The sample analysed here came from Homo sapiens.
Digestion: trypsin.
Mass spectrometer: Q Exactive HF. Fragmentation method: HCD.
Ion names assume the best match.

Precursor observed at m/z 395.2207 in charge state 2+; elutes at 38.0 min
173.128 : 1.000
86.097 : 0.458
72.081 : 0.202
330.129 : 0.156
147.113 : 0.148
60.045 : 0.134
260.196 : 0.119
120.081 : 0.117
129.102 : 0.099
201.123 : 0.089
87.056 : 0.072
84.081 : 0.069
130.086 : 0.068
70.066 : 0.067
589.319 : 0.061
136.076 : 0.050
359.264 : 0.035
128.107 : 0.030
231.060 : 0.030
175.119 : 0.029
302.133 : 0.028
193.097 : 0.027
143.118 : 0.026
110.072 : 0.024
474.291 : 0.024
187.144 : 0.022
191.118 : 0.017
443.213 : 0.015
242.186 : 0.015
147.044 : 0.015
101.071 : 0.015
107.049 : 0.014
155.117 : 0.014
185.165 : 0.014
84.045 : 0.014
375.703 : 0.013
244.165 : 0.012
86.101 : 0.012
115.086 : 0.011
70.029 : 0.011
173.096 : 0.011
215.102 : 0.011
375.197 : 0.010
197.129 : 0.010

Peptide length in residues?
Number of residues: 7.

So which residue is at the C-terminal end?
Lysine, i.e. K.

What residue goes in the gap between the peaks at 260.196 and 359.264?
A difference of 99.068 is observed; it matches valine (V), residue mass 99.068.

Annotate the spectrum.
  147.113 y1
  260.196 y2
  359.264 y3
  474.291 y4
  589.319 y5
  201.123 b2
  129.102 y1-H2O
  130.086 y1-NH3
  242.186 y2-H2O
  60.045 a1
  173.128 a2
  215.102 int. DV
  231.060 int. DD
  330.129 int. DDV
  443.213 int. LDDV
  72.081 Imm-V
  84.081 Imm-K-NH3
  86.097 Imm-L/I

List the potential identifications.
SLDDVIK
Assignment confidence: 0.95
Next best: n/a

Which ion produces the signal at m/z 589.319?
The ion y5 accounts for m/z 589.319: the last 5 residues (DDVIK), charge 1+.

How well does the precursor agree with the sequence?
Using the theoretical m/z of 395.2213, one obtains an error of -1.4 ppm.

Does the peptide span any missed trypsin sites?
Missed sites: 0.

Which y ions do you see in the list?
y1, y2, y3, y4 and y5.